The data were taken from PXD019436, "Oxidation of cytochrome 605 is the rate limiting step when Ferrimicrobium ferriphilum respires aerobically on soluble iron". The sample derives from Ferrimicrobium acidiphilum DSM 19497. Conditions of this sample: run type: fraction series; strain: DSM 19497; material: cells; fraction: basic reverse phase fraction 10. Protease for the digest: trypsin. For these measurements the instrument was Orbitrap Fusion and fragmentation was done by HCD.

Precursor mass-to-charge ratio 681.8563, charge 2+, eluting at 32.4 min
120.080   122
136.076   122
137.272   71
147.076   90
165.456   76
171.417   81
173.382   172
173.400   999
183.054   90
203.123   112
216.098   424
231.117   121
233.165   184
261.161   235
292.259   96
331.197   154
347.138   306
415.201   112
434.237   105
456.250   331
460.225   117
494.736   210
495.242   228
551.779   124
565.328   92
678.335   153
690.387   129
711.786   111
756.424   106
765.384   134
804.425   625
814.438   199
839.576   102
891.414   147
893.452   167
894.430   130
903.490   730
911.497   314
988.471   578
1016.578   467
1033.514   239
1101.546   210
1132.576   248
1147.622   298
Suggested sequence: TNMLVNTLEATR [probable]
Modifications: none; Molecular formula: C56H99N17O20S; Calculated monoisotopic mass: 1361.6973 Da; Precursor mass error: +0.5 ppm; Bonds covered: 5 of 11; Organism: Ferrimicrobium acidiphilum; Precursor neutral mass: 1361.698 Da; Order taken from the database: T1-N2, T7-R12
Fragment ions:
690.387	y6
804.425	y7
903.490	y8
1016.578	y9
1147.622	y10
216.098	b2
347.138	b3
460.225	b4